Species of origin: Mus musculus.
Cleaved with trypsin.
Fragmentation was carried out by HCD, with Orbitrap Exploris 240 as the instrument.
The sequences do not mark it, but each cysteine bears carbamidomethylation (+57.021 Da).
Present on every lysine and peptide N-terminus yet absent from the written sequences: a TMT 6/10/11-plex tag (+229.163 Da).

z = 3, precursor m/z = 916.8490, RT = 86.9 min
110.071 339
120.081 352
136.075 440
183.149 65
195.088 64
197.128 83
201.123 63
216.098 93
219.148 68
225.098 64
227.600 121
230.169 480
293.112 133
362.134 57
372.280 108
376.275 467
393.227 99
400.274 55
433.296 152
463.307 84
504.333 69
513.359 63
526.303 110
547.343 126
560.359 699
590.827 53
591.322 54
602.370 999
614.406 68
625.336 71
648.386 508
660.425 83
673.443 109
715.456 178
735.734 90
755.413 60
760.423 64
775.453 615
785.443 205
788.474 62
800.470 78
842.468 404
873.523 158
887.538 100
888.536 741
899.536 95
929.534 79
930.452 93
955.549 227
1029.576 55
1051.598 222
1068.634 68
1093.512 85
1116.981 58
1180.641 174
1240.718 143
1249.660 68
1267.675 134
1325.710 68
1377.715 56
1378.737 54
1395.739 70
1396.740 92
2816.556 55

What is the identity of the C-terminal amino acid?
Lysine, symbol K.

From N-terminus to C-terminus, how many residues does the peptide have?
22 residues in total.

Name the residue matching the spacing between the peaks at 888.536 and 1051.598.
The distance between the peaks is 163.062, which fits the residue mass of tyrosine (Y), 163.063.

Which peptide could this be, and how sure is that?
GLFLDIYESQITAILGHSGAGK
Posterior probability: 99%
Alternatives: none

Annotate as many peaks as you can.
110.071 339 immonium H
120.081 352 immonium F
136.075 440 immonium Y
183.149 65 unassigned
195.088 64 internal-GH
197.128 83 unassigned
201.123 63 unassigned
216.098 93 internal-SQ
219.148 68 unassigned
225.098 64 internal-HS
227.600 121 unassigned
230.169 480 cleaved tag
293.112 133 internal-YE
362.134 57 unassigned
372.280 108 a2
376.275 467 y1
393.227 99 y6^2
400.274 55 b2
433.296 152 y2
463.307 84 unassigned
504.333 69 y3
513.359 63 unassigned
526.303 110 y9-17^2
547.343 126 b3
560.359 699 unassigned
590.827 53 unassigned
591.322 54 unassigned
602.370 999 unassigned
614.406 68 unassigned
625.336 71 unassigned
648.386 508 y5
660.425 83 b4
673.443 109 unassigned
715.456 178 unassigned
735.734 90 unassigned
755.413 60 unassigned
760.423 64 unassigned
775.453 615 b5
785.443 205 y6
788.474 62 unassigned
800.470 78 unassigned
842.468 404 y7
873.523 158 unassigned
887.538 100 unassigned
888.536 741 b6
899.536 95 unassigned
929.534 79 unassigned
930.452 93 unassigned
955.549 227 y8
1029.576 55 unassigned
1051.598 222 b7
1068.634 68 y9
1093.512 85 unassigned
1116.981 58 unassigned
1180.641 174 b8
1240.718 143 y11
1249.660 68 b9-18
1267.675 134 b9
1325.710 68 unassigned
1377.715 56 b10-18
1378.737 54 unassigned
1395.739 70 b10
1396.740 92 b10 M+1
2816.556 55 unassigned
Apparently also in the isolation window: GLLTGEQTPPAQGLGSLFQAFVER (3+), giving 513.359: b3, 614.406: b4, 800.470: b6, 1029.576: b8